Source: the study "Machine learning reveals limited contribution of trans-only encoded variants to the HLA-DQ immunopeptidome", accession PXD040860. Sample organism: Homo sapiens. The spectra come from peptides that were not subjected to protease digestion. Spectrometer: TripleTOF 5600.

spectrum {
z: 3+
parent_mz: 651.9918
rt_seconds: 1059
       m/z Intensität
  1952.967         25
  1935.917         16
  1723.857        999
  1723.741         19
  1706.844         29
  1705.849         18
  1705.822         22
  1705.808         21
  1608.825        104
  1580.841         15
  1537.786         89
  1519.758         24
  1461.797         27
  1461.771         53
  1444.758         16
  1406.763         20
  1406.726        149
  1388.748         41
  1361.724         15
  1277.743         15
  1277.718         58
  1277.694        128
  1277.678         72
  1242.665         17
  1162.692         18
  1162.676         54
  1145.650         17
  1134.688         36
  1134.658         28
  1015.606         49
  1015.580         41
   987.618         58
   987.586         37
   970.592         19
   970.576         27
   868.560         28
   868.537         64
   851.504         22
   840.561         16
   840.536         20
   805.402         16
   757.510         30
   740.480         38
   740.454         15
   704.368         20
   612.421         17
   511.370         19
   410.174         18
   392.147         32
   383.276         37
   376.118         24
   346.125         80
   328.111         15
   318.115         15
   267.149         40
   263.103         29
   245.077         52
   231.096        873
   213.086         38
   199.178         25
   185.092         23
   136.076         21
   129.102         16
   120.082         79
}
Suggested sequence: ILRKTQQFFDEMADPD
Estimated probability: 99%
Not ruled out: nothing close
Mass error: +11.9 ppm
Intensity explained: 77%
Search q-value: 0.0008
Measured neutral mass: 1952.954 Da
Order not fixed by the main ion series: I1-R3, E11-M12, P15-D16
Peaks accounted for: {"y2": 231.096, "y3": 346.125, "b3": 383.276, "b4": 511.370, "b5": 612.421, "b6": 740.480, "b7": 868.537, "b8": 1015.606, "b9": 1162.676, "b10": 1277.694, "b12": 1537.786, "b13": 1608.825, "b14": 1723.857, "y2-H2O": 213.086, "y3-H2O": 328.111, "b7-NH3": 851.504, "b9-NH3": 1145.650, "b11-H2O": 1388.748, "b12-H2O": 1519.758, "b14-H2O": 1705.849, "a2": 199.178, "a7": 840.536, "a8": 987.618, "a9": 1134.688, "a13": 1580.841, "DE internal": 245.077, "FD internal": 263.103, "MAD internal": 318.115, "DEM internal": 376.118, "FDE internal": 392.147, "FFD internal": 410.174, "imm(F)": 120.082, "b14-H2O isotope": 1706.844}